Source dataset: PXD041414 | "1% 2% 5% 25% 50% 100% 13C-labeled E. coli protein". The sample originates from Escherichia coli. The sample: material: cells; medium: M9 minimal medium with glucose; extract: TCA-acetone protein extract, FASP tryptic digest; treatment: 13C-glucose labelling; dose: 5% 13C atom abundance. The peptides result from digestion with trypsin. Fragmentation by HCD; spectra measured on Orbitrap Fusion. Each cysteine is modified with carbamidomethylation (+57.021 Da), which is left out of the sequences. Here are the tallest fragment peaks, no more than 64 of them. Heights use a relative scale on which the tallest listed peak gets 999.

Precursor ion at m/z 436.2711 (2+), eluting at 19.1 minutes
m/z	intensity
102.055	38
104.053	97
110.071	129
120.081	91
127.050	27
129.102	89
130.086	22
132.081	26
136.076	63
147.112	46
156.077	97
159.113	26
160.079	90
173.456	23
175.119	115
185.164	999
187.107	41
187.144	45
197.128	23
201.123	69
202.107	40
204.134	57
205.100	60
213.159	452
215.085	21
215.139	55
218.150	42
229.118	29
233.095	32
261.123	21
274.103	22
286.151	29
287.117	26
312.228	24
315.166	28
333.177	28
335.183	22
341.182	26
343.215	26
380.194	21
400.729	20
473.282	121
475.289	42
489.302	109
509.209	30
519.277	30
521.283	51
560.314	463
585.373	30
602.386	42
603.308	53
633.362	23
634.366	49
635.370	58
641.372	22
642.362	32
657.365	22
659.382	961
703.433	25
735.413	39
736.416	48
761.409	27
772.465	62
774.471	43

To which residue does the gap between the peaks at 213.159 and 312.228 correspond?
The two peaks differ by 99.069; this matches valine (V), residue mass 99.068.

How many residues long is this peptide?
Length: 8 residues.

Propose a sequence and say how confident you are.
- VIVSGLQR [0.99]

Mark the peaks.
159.11 is VS-CO internal | 175.12 is y1 | 185.16 is a2 | 187.11 is VS internal | 213.16 is b2 | 286.15 is y2-NH3 | 312.23 is b3 | 473.28 is y4 | 560.31 is y5 | 641.37 is y6-H2O | 642.36 is y6-NH3 | 659.38 is y6 | 772.47 is y7